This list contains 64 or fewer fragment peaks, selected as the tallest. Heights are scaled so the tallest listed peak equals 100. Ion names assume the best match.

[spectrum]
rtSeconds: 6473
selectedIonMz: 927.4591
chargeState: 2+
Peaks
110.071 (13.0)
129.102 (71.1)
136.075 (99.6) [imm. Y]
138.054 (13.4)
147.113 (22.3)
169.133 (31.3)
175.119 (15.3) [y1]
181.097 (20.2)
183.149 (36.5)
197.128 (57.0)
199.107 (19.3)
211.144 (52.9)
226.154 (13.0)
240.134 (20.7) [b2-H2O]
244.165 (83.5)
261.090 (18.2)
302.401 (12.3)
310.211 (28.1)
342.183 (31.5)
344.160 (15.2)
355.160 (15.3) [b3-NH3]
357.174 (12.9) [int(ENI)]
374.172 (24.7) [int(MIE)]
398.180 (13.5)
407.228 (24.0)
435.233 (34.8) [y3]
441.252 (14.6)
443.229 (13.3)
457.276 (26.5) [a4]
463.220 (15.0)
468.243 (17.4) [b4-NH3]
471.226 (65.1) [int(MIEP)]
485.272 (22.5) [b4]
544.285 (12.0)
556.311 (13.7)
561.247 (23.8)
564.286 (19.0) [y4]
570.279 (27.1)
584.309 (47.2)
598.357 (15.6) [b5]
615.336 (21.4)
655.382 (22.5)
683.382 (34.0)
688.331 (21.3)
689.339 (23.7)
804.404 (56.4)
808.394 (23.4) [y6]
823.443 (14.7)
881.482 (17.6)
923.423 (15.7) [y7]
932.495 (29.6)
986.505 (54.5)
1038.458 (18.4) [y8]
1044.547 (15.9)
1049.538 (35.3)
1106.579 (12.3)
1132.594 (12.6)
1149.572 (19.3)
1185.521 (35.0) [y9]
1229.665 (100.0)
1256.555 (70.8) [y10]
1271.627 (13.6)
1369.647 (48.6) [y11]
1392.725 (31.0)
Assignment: KENIIAFDDMIEPYR
Est. probability: 99%
Mods: none | Theoretical neutral mass: 1852.9029 Da | Error: +0.4 ppm | Matched intensity: 32% | Protein: Solute carrier family 12 member 2 (Slc12a2, P55012) | Residues: 1091-1105 | Observed mass: 1852.904 Da
Likely also present: VPLMELPTYTGSVYPTVKPYHYPK, 3+, precursor 927.48. Ions: 147.113 = y1, 197.128 = b2, 244.165 = y2, 310.211 = b3, 407.228 = y3, 441.252 = b4, 544.285 = y4, 683.382 = b6, 804.404 = y6, 881.482 = b8, 932.495 = y7, 1044.547 = b9, 1229.665 = y10, 1392.725 = y11

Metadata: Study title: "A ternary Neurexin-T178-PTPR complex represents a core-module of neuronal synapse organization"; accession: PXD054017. Species in the dataset: Mus musculus and Rattus norvegicus. Sample details: material: brain membrane fraction; treatment: none (input membranes); method: Q Exactive HF-X, HCD top25. The enzyme used for digestion was trypsin. The data were collected using HCD fragmentation.